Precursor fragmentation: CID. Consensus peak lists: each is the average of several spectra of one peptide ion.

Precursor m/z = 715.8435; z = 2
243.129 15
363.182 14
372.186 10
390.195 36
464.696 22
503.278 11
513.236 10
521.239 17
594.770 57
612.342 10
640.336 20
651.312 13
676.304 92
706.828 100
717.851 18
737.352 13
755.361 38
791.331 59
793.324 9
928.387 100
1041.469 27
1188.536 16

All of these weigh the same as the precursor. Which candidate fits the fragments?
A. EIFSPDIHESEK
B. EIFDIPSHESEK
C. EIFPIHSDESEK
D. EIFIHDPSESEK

EIFIHDPSESEK (D).

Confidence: very strong, 99%
Labelled peaks:
* 363.182 = y(3)
* 676.304 = y(6)
* 791.331 = y(7)
* 928.387 = y(8)
* 464.696 = y(8)++
* 1041.469 = y(9)
* 521.239 = y(9)++
* 1188.536 = y(10)
* 594.770 = y(10)++
* 651.312 = y(11)++
* 243.129 = b(2)
* 390.195 = b(3)
* 503.278 = b(4)
* 640.336 = b(5)
* 755.361 = b(6)
* 372.186 = b(3)-H2O
* 737.352 = b(6)-H2O
* 612.342 = a(5)
* 706.828 = p-H2O++
* 513.236 = internal-FIHD